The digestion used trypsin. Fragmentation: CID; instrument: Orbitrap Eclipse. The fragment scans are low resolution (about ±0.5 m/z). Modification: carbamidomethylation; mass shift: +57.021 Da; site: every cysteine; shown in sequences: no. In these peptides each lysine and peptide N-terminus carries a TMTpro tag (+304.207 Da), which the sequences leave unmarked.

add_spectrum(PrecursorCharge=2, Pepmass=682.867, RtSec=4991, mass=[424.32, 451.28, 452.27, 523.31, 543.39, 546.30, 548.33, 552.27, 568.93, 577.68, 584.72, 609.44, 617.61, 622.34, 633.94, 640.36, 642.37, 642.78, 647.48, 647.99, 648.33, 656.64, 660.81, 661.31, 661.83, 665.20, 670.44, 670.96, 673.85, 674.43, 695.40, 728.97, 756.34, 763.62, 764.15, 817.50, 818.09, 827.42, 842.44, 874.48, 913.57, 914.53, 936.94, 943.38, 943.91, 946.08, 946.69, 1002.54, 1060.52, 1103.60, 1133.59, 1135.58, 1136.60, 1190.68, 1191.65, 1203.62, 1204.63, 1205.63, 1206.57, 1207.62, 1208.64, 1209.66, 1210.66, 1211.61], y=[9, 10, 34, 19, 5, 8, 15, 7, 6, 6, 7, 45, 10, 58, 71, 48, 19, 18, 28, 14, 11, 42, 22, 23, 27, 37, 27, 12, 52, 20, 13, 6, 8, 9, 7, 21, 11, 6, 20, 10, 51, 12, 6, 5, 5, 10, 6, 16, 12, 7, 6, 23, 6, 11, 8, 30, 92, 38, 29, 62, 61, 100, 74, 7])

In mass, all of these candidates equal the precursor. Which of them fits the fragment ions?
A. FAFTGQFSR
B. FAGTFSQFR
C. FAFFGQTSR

Chosen: C (FAFFGQTSR).

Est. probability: 99%
Explained peaks: 424.32 a1, 452.27 b1, 523.31 b2, 548.33 y5, 642.37 a3, 670.44 b3, 673.85 p-H2O++, 695.40 y6, 817.50 b4, 842.44 y7, 874.48 b5, 913.57 y8, 914.53 y8 isotope, 1002.54 b6, 1103.60 b7, 1190.68 b8, 1191.65 b8 isotope